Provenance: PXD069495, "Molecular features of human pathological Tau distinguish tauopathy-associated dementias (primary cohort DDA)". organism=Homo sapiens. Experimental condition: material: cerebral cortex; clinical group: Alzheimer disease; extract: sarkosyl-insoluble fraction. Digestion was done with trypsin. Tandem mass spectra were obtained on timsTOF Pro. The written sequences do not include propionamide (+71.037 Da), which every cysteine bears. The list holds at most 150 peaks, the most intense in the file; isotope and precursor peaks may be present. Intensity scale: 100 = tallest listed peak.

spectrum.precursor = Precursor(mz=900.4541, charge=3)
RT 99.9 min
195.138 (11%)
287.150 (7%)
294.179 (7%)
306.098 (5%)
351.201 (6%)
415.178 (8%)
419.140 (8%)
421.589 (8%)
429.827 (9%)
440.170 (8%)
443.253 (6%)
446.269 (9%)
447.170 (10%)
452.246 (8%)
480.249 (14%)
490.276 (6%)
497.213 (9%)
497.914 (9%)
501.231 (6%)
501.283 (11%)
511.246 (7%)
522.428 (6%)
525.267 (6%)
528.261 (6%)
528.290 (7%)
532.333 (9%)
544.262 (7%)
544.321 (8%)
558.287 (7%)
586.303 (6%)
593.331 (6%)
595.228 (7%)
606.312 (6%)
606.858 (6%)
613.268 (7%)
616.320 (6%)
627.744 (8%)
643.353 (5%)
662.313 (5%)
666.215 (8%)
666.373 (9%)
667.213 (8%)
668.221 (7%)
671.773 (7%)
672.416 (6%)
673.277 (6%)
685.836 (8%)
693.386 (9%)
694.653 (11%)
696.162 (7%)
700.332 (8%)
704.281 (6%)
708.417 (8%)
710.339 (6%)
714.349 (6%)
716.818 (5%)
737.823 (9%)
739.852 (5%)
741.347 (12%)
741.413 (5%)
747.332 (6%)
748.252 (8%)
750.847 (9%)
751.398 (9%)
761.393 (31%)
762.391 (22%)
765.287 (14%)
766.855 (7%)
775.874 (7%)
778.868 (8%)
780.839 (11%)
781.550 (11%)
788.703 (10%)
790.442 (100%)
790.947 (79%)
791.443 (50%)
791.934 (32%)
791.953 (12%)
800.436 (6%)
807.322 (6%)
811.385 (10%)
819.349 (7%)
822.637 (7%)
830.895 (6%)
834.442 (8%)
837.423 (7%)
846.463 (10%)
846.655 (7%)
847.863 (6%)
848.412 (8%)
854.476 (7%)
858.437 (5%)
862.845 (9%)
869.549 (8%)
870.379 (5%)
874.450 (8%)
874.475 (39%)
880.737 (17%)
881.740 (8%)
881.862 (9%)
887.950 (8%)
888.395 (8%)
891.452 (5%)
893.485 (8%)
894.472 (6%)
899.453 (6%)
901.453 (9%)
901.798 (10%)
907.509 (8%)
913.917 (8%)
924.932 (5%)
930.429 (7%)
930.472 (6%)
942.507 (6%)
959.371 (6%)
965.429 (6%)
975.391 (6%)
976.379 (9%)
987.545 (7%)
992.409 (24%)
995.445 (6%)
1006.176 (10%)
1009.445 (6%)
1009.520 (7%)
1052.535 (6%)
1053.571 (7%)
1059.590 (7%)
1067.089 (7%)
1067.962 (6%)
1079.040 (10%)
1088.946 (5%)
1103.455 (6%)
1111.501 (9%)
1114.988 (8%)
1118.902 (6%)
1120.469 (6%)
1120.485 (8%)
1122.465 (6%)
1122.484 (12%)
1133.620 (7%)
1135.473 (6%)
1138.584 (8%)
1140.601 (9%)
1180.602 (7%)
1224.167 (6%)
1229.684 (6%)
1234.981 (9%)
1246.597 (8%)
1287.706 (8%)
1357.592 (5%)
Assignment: DDCFNVNIQPPVGELLLPVAMSEK, strong, 90%
Formula: C119H191N29O38S2 | Monoisotopic mass: 2698.3346 Da | Error: +2.2 ppm | Matched intensity: 32% | Bonds covered: 9 of 23 | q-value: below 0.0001 | Protein: AP-3 complex subunit beta-1 (AP3B1, O00203) | Species: Homo sapiens
Fragment annotation:
ion	m/z
internal PPV	294.179
internal PPVG	351.201
internal PPVGE	480.249
internal PPVGEL	593.331
b5	666.215
y13^2	693.386
b6-NH3	748.252
y7	761.393
y7+i	762.391
b6	765.287
y15^2	790.442
y15^2+i	790.947
y15^2+2i	791.443
y16^2	854.476
y8	874.475
b8-NH3	975.391
y9	987.545
b8	992.409
b9-NH3	1103.455
b9	1120.485
y11	1229.684